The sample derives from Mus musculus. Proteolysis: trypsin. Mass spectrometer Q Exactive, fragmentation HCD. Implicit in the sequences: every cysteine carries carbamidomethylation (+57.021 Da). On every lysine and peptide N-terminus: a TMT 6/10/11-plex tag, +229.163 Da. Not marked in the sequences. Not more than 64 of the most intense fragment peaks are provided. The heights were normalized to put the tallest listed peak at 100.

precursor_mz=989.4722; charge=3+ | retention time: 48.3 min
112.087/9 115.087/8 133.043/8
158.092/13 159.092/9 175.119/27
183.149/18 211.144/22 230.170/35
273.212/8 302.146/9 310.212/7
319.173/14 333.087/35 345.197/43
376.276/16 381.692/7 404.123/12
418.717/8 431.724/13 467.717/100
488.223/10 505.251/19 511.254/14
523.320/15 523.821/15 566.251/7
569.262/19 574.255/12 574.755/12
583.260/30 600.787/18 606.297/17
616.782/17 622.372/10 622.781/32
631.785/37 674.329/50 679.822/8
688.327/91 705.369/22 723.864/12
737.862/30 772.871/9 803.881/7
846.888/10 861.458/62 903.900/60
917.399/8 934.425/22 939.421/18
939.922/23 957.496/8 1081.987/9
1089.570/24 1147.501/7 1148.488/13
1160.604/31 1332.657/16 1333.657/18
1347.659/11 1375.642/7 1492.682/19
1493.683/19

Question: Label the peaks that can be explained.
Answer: y1 175.119; y3 319.173; y4 505.251; y5 606.297; y6 705.369; y8 861.458; y10 1089.570; y11 1160.604; y13 1332.657; y14 1492.682; b1 345.197; b4^2 381.692; b6 934.425; b6^2 467.717; b9^2 583.260; b10^2 631.785; b11 1375.642; b11^2 688.327; b12^2 737.862; b15^2 903.900; b16^2 939.421; b19^2 1081.987; y1-17 158.092; y3-17 302.146; y4-17 488.223; b6-17 917.399; b9-18 1147.501; b9-17 1148.488; b9-18^2 574.255; b10-18^2 622.781; a11 1347.659; internal PL-28 183.149; internal PL 211.144; internal PLV 310.212; internal CGD 333.087; internal CGDA 404.123; imm. R-17 112.087; imm. C(cam) 133.043; imm. W 159.092; cleaved tag 230.170; b9-18^2+i 574.755; b16^2+i 939.922; y13+i 1333.657; y14+i 1493.683

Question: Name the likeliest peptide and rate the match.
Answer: DTCRGDSGSPLVCGDAVEGVVTWGSR
Est. probability: 99%

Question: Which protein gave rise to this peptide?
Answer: Complement factor D (Cfd, P03953), residues 203 to 228.

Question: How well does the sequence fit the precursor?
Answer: Theoretical m/z 989.4693; mass error +2.9 ppm.

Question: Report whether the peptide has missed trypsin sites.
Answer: 1, namely after R4.

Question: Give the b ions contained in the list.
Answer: b1, b4, b6, b9, b10, b11, b12, b15, b16 and b19.